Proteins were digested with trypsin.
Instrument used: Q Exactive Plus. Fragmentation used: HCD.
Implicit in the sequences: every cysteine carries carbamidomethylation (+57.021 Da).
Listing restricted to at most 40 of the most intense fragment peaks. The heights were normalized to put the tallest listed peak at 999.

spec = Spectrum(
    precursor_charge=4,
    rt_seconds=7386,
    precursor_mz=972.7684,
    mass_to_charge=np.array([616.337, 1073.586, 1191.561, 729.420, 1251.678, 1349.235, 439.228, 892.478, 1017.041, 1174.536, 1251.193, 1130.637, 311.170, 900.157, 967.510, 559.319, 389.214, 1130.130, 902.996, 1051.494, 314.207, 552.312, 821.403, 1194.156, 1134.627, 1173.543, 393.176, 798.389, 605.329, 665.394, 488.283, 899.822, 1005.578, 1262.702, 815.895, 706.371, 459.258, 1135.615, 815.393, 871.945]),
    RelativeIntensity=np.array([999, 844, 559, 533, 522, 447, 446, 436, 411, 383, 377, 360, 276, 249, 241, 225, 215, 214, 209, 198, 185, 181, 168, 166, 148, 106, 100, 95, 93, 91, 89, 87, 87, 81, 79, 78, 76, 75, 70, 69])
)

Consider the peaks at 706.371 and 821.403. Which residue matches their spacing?
With a residue mass of 115.027, aspartate (D) matches the gap of 115.032.

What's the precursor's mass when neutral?
Neutral mass = 4 × (m/z − 1.00728) = 3887.044 Da.

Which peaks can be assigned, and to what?
- y_3 +VDR, 389.214
- y_4 +V, 488.283
- y_5 +A, 559.319
- y_6 +G, 616.337
- y_7 +L, 729.420
- y_8 +Y, 892.478
- y_9 +L, 1005.578
- y_10 +E, 1134.627
- y_11 +K, 1262.702
- y_17 2+, 902.996
- y_18 2+ +E, 967.510
- y_19 2+ +V, 1017.041
- y_20 2+ +L, 1073.586
- y_21 2+ +I, 1130.130
- y_22 2+ +Q, 1194.156
- y_23 2+ +N, 1251.193
- y_25 2+ +PV, 1349.235
- y_25 3+, 899.822
- b_3 +LVT, 314.207
- b_5 +YQ, 605.329
- b_6 +T, 706.371
- b_7 +D, 821.403
- b_11, 1191.561
- b_4-H2O, 459.258
- b_11-H2O, 1173.543
- b_11-NH3, 1174.536
- int PVN, 311.170
- int TYQ, 393.176
- int QPVN, 439.228
- int PVNQI, 552.312
- int PVNQIL, 665.394
- y_25 3+ iso1, 900.157
- y_21 2+ iso1, 1130.637

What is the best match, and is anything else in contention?
LVTYQTDANGQPVNQILVEAATDIAKELYLGAVVDR, 99%

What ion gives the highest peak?
The identity of the m/z 616.337 peak is y_6: the last 6 residues (GAVVDR), charge 1+.

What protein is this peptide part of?
Succinate--CoA ligase [ADP-forming] subunit beta (sucC, P0A838), residues 81 to 116.

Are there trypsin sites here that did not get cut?
1 altogether: after K26.